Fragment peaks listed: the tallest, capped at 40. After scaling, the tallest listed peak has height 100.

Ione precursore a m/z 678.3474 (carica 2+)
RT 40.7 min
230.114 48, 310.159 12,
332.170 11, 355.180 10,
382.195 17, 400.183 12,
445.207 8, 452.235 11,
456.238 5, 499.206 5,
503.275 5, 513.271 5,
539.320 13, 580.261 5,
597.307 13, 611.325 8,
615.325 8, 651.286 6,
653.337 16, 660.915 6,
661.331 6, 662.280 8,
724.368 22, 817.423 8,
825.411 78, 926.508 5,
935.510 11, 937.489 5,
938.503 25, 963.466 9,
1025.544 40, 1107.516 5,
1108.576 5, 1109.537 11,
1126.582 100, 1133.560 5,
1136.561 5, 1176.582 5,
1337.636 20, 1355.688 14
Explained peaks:
ion	m/z
y6	653.34
y7 +A	724.37
y8 +T	825.41
y9 +I	938.50
y10 +S	1025.54
y10++	513.27
y11 +T	1126.58
b2 +TQ	230.11
b8	817.42
y11-H2O	1108.58
y11-NH3	1109.54
b4-H2O	400.18
precursor	1355.69
Rank 1: TQTSITANSAAYK (prob. 99%)
Theoretical neutral mass: 1354.6729 Da
Precursor mass error: +5.4 ppm
Share of listed intensity explained: 63%
Bond coverage: 7 of 12
Measured neutral mass: 1354.680 Da
Order not fixed by the main ion series: T1-Q2, S9-K13

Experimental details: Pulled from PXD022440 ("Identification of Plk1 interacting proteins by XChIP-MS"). In terms of species, the sample is from Xenopus laevis. The sample: material: chromatin immunoprecipitate from sperm nuclei replicated in egg extract; extract: formaldehyde cross-linked chromatin immunoprecipitation, in-gel tryptic digest. The protein sample was treated with trypsin for digestion. Which instrument? TripleTOF 4600.